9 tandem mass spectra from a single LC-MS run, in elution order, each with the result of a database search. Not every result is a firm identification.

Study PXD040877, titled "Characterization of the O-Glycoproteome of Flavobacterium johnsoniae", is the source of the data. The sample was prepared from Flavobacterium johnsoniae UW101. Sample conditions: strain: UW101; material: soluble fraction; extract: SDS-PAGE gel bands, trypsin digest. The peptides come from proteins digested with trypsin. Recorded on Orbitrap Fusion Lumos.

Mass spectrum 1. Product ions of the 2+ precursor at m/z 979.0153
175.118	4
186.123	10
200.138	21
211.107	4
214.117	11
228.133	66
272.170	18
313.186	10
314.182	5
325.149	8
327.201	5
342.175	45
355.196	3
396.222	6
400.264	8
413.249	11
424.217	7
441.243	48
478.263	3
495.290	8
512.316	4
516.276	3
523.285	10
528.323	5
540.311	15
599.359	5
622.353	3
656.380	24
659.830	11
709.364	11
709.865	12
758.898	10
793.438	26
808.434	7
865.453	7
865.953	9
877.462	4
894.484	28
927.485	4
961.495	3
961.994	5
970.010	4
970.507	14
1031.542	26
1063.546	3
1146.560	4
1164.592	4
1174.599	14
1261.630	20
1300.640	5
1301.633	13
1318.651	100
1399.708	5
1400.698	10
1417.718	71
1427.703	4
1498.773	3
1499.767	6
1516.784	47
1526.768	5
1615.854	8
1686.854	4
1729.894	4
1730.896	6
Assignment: NLNVVVGSE[Methyl]HTHGAQKPR
Assignment confidence: probable, 90%
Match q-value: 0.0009 | Organism: Flavobacterium johnsoniae
Peaks accounted for:
175.118	4	y1
186.123	10	int. NV-CO
200.138	21	a2
211.107	4	b2-NH3
214.117	11	int. NV
228.133	66	b2
272.170	18	y2
313.186	10	int. NVV
314.182	5	a3
325.149	8	b3-NH3
327.201	5	int. LNV
342.175	45	b3
355.196	3	n/a
396.222	6	n/a
400.264	8	y3
413.249	11	a4
424.217	7	b4-NH3
441.243	48	b4
478.263	3	n/a
495.290	8	n/a
512.316	4	a5
516.276	3	y9^2+
523.285	10	b5-NH3
528.323	5	y4
540.311	15	b5
599.359	5	y5
622.353	3	b6-NH3
656.380	24	y6
659.830	11	y12^2+
709.364	11	y13^2+
709.865	12	y13^2+ iso1
758.898	10	y14^2+
793.438	26	y7
808.434	7	y15^2+
865.453	7	y16^2+
865.953	9	y16^2+ iso1
877.462	4	y8-NH3
894.484	28	y8
927.485	4	n/a
961.495	3	n/a
961.994	5	n/a
970.010	4	precursor-H2O^2+
970.507	14	precursor-NH3^2+
1031.542	26	y9
1063.546	3	b10
1146.560	4	n/a
1164.592	4	b11
1174.599	14	y10
1261.630	20	y11
1300.640	5	y12-H2O
1301.633	13	y12-NH3
1318.651	100	y12
1399.708	5	y13-H2O
1400.698	10	y13-NH3
1417.718	71	y13
1427.703	4	n/a
1498.773	3	y14-H2O
1499.767	6	y14-NH3
1516.784	47	y14
1526.768	5	n/a
1615.854	8	y15
1686.854	4	n/a
1729.894	4	y16
1730.896	6	y16 iso1

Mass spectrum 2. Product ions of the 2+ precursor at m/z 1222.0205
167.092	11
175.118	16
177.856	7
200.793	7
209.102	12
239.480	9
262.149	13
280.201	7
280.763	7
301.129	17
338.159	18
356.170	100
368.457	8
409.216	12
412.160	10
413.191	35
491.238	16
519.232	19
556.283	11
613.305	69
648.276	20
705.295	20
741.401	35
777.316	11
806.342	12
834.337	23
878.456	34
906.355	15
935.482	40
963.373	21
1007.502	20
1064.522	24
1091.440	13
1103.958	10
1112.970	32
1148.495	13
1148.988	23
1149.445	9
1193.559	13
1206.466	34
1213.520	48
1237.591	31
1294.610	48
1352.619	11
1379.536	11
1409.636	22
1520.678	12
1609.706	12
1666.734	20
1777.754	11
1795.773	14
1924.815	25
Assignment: FAHYEEEQDTEEH[Carbamidomethyl]KGFFSR
Assignment confidence: favoured, 65%
Lower-ranked matches: FAHYEEEQDTEEHK[Carbamidomethyl]GFFSR [outside chance, 5%]; none of these [outside chance, 30%]
Localization is not certain.
Peaks accounted for, taking the likeliest candidate:
167.092	11	n/a
175.118	16	y1
177.856	7	n/a
200.793	7	n/a
209.102	12	int. AH
239.480	9	n/a
262.149	13	y2
280.201	7	n/a
280.763	7	n/a
301.129	17	int. HY
338.159	18	b3-H2O
356.170	100	b3
368.457	8	n/a
409.216	12	y3
412.160	10	n/a
413.191	35	n/a
491.238	16	a4
519.232	19	b4
556.283	11	y4
613.305	69	y5
648.276	20	b5
705.295	20	n/a
741.401	35	y6
777.316	11	b6
806.342	12	n/a
834.337	23	n/a
878.456	34	n/a
906.355	15	b7
935.482	40	y7
963.373	21	n/a
1007.502	20	n/a
1064.522	24	y8
1091.440	13	b17^2+
1103.958	10	y17-H2O^2+
1112.970	32	y17^2+
1148.495	13	y18^2+
1148.988	23	y18^2+ iso1
1149.445	9	b9
1193.559	13	y9
1206.466	34	n/a
1213.520	48	precursor-NH3^2+
1237.591	31	n/a
1294.610	48	y10
1352.619	11	n/a
1379.536	11	b11
1409.636	22	y11
1520.678	12	y12-NH3
1609.706	12	n/a
1666.734	20	y13
1777.754	11	y14-H2O
1795.773	14	y14
1924.815	25	y15

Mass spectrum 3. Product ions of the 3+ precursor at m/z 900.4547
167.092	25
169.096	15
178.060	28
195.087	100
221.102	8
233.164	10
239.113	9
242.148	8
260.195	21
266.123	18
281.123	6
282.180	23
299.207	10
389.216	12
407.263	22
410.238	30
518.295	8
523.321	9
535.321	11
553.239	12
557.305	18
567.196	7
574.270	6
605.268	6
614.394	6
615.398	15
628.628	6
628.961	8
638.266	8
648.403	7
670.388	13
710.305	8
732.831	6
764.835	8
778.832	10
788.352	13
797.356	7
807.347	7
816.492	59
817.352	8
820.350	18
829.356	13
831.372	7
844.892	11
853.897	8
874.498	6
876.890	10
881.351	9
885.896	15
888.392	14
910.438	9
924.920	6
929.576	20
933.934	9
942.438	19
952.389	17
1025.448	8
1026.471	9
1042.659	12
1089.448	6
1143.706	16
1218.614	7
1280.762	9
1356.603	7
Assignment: GHAD[Dehydrated]GM[Oxidation]VSGAAHTTQHTILPALQFIK
Assignment confidence: favoured, 80%
Lower-ranked matches: GHADGM[Oxidation]VS[Dehydrated]GAAHTTQHTILPALQFIK [outside chance, 10%]; none of these [outside chance, 10%]
Localization is not certain.
Organism: Flavobacterium johnsoniae
Peaks accounted for, taking the likeliest candidate:
167.092	25	a2
169.096	15	int. PA
178.060	28	n/a
195.087	100	b2
221.102	8	int. HT-H2O
233.164	10	n/a
239.113	9	int. HT
242.148	8	int. LQ
260.195	21	y2
266.123	18	b3
281.123	6	n/a
282.180	23	int. LPA
299.207	10	n/a
389.216	12	int. LQF
407.263	22	y3
410.238	30	int. PALQ
518.295	8	y4-NH3
523.321	9	n/a
535.321	11	y4
553.239	12	n/a
557.305	18	int. PALQF
567.196	7	b6
574.270	6	n/a
605.268	6	n/a
614.394	6	n/a
615.398	15	n/a
628.628	6	n/a
628.961	8	n/a
638.266	8	n/a
648.403	7	y5
670.388	13	int. PALQFI
710.305	8	b15^2+
732.831	6	n/a
764.835	8	n/a
778.832	10	b16^2+
788.352	13	n/a
797.356	7	n/a
807.347	7	n/a
816.492	59	y7
817.352	8	b10-CH4SO
820.350	18	b17-H2O^2+
829.356	13	b17^2+
831.372	7	n/a
844.892	11	n/a
853.897	8	n/a
874.498	6	y15^2+
876.890	10	b18-H2O^2+
881.351	9	b10
885.896	15	b18^2+
888.392	14	b11-CH4SO
910.438	9	n/a
924.920	6	n/a
929.576	20	y8
933.934	9	b19-NH3^2+
942.438	19	b19^2+
952.389	17	b11
1025.448	8	b12-CH4SO
1026.471	9	n/a
1042.659	12	y9
1089.448	6	b12
1143.706	16	y10
1218.614	7	n/a
1280.762	9	y11
1356.603	7	n/a

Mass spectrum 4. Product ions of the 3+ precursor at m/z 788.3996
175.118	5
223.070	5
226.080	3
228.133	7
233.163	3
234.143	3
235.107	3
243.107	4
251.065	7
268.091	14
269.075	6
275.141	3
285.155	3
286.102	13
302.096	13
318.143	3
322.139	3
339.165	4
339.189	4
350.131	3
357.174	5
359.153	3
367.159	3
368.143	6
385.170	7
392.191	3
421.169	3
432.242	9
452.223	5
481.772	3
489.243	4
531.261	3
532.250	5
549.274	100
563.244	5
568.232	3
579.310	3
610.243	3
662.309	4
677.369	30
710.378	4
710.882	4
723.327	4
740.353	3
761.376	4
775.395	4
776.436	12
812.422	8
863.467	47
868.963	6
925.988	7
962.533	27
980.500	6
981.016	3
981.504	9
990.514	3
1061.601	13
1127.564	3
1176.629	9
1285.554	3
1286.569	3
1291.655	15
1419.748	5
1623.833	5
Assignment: [Acetyl]-QDVQNLGFKDDVVSVKPGYGR
Assignment confidence: uncertain, 50%
Lower-ranked matches: none of these [uncertain, 50%]
Peaks accounted for:
175.118	5	y1
223.070	5	n/a
226.080	3	n/a
228.133	7	int. VQ
233.163	3	n/a
234.143	3	n/a
235.107	3	n/a
243.107	4	int. QN
251.065	7	n/a
268.091	14	b2-H2O
269.075	6	b2-NH3
275.141	3	y5^2+
285.155	3	int. NLG
286.102	13	b2
302.096	13	n/a
318.143	3	int. PGY
322.139	3	n/a
339.165	4	n/a
339.189	4	y6^2+
350.131	3	n/a
357.174	5	a3
359.153	3	int. KDD
367.159	3	b3-H2O
368.143	6	b3-NH3
385.170	7	b3
392.191	3	n/a
421.169	3	n/a
432.242	9	y8^2+
452.223	5	y4
481.772	3	y9^2+
489.243	4	n/a
531.261	3	n/a
532.250	5	y5-NH3
549.274	100	y5
563.244	5	n/a
568.232	3	n/a
579.310	3	n/a
610.243	3	b5-NH3
662.309	4	n/a
677.369	30	y6
710.378	4	y13^2+
710.882	4	y13^2+ iso1
723.327	4	b6-NH3
740.353	3	b6
761.376	4	n/a
775.395	4	y14-NH3^2+
776.436	12	y7
812.422	8	y15^2+
863.467	47	y8
868.963	6	y16^2+
925.988	7	y17^2+
962.533	27	y9
980.500	6	n/a
981.016	3	y18-H2O^2+
981.504	9	y18-NH3^2+
990.514	3	n/a
1061.601	13	y10
1127.564	3	n/a
1176.629	9	y11
1285.554	3	b11-NH3
1286.569	3	n/a
1291.655	15	y12
1419.748	5	y13
1623.833	5	y15

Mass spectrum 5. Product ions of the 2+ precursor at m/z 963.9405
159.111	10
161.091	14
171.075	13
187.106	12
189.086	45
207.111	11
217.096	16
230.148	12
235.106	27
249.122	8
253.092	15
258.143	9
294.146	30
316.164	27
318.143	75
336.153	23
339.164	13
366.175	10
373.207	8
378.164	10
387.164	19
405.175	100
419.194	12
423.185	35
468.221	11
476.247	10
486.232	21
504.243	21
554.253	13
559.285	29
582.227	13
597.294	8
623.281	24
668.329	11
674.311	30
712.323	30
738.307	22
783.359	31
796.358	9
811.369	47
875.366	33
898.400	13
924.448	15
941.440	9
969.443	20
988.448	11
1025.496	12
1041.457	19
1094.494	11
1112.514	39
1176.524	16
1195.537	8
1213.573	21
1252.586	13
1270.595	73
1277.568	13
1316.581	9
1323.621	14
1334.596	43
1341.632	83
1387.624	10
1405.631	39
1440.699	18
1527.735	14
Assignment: STFSVAGTSTLHDWE[Methyl]M[Oxidation]K
Assignment confidence: probable, 90%
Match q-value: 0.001 | Organism: Flavobacterium johnsoniae
Peaks accounted for:
159.111	10	int. SV-CO
161.091	14	a2
171.075	13	b2-H2O
187.106	12	int. SV
189.086	45	b2
207.111	11	int. FS-CO
217.096	16	int. FS-H2O
230.148	12	y2-CH4SO
235.106	27	int. FS
249.122	8	int. TF
253.092	15	int. HD
258.143	9	int. SVA
294.146	30	y2
316.164	27	n/a
318.143	75	b3-H2O
336.153	23	b3
339.164	13	n/a
366.175	10	int. LHD
373.207	8	y3-CH4SO
378.164	10	n/a
387.164	19	n/a
405.175	100	b4-H2O
419.194	12	y3-H2O
423.185	35	b4
468.221	11	n/a
476.247	10	n/a
486.232	21	n/a
504.243	21	b5-H2O
554.253	13	n/a
559.285	29	y4-CH4SO
582.227	13	int. HDWE[Methyl]
597.294	8	n/a
623.281	24	y4
668.329	11	n/a
674.311	30	y5-CH4SO
712.323	30	n/a
738.307	22	y5
783.359	31	n/a
796.358	9	n/a
811.369	47	y6-CH4SO
875.366	33	y6
898.400	13	n/a
924.448	15	y7-CH4SO
941.440	9	n/a
969.443	20	n/a
988.448	11	y7
1025.496	12	y8-CH4SO
1041.457	19	n/a
1094.494	11	n/a
1112.514	39	n/a
1176.524	16	y9
1195.537	8	n/a
1213.573	21	y10-CH4SO
1252.586	13	n/a
1270.595	73	y11-CH4SO
1277.568	13	y10
1316.581	9	y11-H2O
1323.621	14	n/a
1334.596	43	y11
1341.632	83	y12-CH4SO
1387.624	10	y12-H2O
1405.631	39	y12
1440.699	18	y13-CH4SO
1527.735	14	y14-CH4SO

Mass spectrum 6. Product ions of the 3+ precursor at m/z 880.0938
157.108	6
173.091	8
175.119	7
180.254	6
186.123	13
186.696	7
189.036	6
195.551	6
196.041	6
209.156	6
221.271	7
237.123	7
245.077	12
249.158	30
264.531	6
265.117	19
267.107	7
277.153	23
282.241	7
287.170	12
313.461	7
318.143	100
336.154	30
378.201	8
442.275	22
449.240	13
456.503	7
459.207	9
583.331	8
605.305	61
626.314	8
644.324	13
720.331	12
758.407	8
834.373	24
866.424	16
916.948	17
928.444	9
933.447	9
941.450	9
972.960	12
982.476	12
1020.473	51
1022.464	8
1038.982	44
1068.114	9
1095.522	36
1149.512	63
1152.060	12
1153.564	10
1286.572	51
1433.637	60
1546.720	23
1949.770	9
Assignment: ATYLIDETGKIFHESVNDM[Dioxidation]PLGR
Assignment confidence: probable, 90%
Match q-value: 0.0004 | Organism: Flavobacterium johnsoniae
Peaks accounted for:
157.108	6	y1-H2O
173.091	8	b2
175.119	7	y1
180.254	6	n/a
186.123	13	int. GK
186.696	7	n/a
189.036	6	n/a
195.551	6	n/a
196.041	6	n/a
209.156	6	n/a
221.271	7	n/a
237.123	7	int. TY-CO
245.077	12	int. DE
249.158	30	int. YL-CO
264.531	6	n/a
265.117	19	int. TY
267.107	7	int. HE
277.153	23	int. YL
282.241	7	n/a
287.170	12	int. TGK
313.461	7	n/a
318.143	100	b3-H2O
336.154	30	b3
378.201	8	int. TYL
442.275	22	y4
449.240	13	b4
456.503	7	n/a
459.207	9	int. IDET
583.331	8	n/a
605.305	61	y5
626.314	8	n/a
644.324	13	n/a
720.331	12	y6
758.407	8	n/a
834.373	24	y7
866.424	16	y15^2+
916.948	17	y16^2+
928.444	9	n/a
933.447	9	y8
941.450	9	n/a
972.960	12	y17-NH3^2+
982.476	12	n/a
1020.473	51	y9
1022.464	8	n/a
1038.982	44	y18^2+
1068.114	9	n/a
1095.522	36	y19^2+
1149.512	63	y10
1152.060	12	y20^2+
1153.564	10	n/a
1286.572	51	y11
1433.637	60	y12
1546.720	23	y13
1949.770	9	n/a

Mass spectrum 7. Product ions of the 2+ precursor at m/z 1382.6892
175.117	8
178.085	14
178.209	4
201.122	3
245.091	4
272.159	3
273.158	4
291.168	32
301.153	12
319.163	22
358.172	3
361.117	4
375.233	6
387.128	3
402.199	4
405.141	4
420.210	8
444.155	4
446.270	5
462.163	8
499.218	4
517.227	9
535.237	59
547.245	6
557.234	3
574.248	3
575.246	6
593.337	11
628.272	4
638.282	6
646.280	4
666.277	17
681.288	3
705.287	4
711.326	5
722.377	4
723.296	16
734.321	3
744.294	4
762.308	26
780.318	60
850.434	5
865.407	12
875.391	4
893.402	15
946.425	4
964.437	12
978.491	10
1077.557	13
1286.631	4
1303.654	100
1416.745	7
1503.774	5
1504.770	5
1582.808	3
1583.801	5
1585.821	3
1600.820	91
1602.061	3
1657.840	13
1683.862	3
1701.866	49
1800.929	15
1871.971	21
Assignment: [Acetyl]-YITDMGGIAVTPSIPEVQQEFASLR
Assignment confidence: probable, 90%
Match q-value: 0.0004 | Organism: Flavobacterium johnsoniae
Peaks accounted for:
175.117	8	y1
178.085	14	a1
178.209	4	n/a
201.122	3	int. VT
245.091	4	n/a
272.159	3	int. AVT
273.158	4	n/a
291.168	32	a2
301.153	12	b2-H2O
319.163	22	b2
358.172	3	n/a
361.117	4	int. DMGG
375.233	6	y3
387.128	3	n/a
402.199	4	b3-H2O
405.141	4	int. TDMG
420.210	8	b3
444.155	4	n/a
446.270	5	y4
462.163	8	n/a
499.218	4	n/a
517.227	9	b4-H2O
535.237	59	b4
547.245	6	n/a
557.234	3	n/a
574.248	3	n/a
575.246	6	n/a
593.337	11	y5
628.272	4	n/a
638.282	6	a5
646.280	4	n/a
666.277	17	b5
681.288	3	n/a
705.287	4	b6-H2O
711.326	5	int. PEVQQE
722.377	4	y6
723.296	16	b6
734.321	3	n/a
744.294	4	n/a
762.308	26	b7-H2O
780.318	60	b7
850.434	5	y7
865.407	12	a8
875.391	4	b8-H2O
893.402	15	b8
946.425	4	b9-H2O
964.437	12	b9
978.491	10	y8
1077.557	13	y9
1286.631	4	y11-NH3
1303.654	100	y11
1416.745	7	y12
1503.774	5	y13
1504.770	5	y13 iso1
1582.808	3	y14-H2O
1583.801	5	y14-NH3
1585.821	3	n/a
1600.820	91	y14
1602.061	3	n/a
1657.840	13	n/a
1683.862	3	y15-H2O
1701.866	49	y15
1800.929	15	y16
1871.971	21	y17

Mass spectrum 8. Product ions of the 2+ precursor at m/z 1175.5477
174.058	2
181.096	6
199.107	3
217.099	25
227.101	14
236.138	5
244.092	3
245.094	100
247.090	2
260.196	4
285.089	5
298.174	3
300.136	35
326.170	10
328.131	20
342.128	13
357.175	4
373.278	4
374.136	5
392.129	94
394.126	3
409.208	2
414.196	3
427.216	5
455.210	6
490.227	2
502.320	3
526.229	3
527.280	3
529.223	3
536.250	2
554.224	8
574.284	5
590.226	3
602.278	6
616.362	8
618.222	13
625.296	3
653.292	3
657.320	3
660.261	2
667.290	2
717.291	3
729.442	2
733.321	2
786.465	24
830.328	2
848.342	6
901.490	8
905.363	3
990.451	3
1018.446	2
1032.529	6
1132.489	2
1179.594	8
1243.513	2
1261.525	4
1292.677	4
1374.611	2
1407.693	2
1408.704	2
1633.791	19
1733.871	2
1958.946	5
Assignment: [Acetyl]-MAM[Oxidation]PEVPEDIFMDGLNELLK
Assignment confidence: probable, 90%
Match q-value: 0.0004 | Organism: Flavobacterium johnsoniae
Peaks accounted for:
174.058	2	b1
181.096	6	n/a
199.107	3	int. PE-CO
217.099	25	a2
227.101	14	int. PE
236.138	5	n/a
244.092	3	int. NE
245.094	100	b2
247.090	2	n/a
260.196	4	y2
285.089	5	n/a
298.174	3	n/a
300.136	35	n/a
326.170	10	int. PEV
328.131	20	b3-CH4SO
342.128	13	int. PED
357.175	4	int. LNE
373.278	4	y3
374.136	5	int. M[Oxidation]PE
392.129	94	b3
394.126	3	n/a
409.208	2	n/a
414.196	3	int. GLNE
427.216	5	n/a
455.210	6	int. EVPE
490.227	2	n/a
502.320	3	y4
526.229	3	n/a
527.280	3	n/a
529.223	3	n/a
536.250	2	n/a
554.224	8	b5-CH4SO
574.284	5	n/a
590.226	3	a5
602.278	6	int. PEDIF
616.362	8	y5
618.222	13	b5
625.296	3	n/a
653.292	3	b6-CH4SO
657.320	3	n/a
660.261	2	n/a
667.290	2	int. PEVPED
717.291	3	b6
729.442	2	y6
733.321	2	int. PEDIFM
786.465	24	y7
830.328	2	n/a
848.342	6	n/a
901.490	8	y8
905.363	3	n/a
990.451	3	n/a
1018.446	2	n/a
1032.529	6	y9
1132.489	2	n/a
1179.594	8	y10
1243.513	2	n/a
1261.525	4	n/a
1292.677	4	y11
1374.611	2	n/a
1407.693	2	y12
1408.704	2	y12 iso1
1633.791	19	y14
1733.871	2	n/a
1958.946	5	y17

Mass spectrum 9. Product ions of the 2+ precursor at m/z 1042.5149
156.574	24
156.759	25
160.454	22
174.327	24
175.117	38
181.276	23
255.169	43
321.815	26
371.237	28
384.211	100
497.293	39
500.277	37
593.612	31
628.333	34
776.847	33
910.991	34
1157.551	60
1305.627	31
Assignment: [Formyl]-IIELMEAVDNWIEEPVR
Assignment confidence: probable, 90%
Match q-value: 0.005 | Organism: Flavobacterium johnsoniae
Peaks accounted for:
156.574	24	n/a
156.759	25	n/a
160.454	22	n/a
174.327	24	n/a
175.117	38	y1
181.276	23	n/a
255.169	43	b2
321.815	26	n/a
371.237	28	y3
384.211	100	b3
497.293	39	b4
500.277	37	y4
593.612	31	n/a
628.333	34	b5
776.847	33	n/a
910.991	34	n/a
1157.551	60	y9
1305.627	31	n/a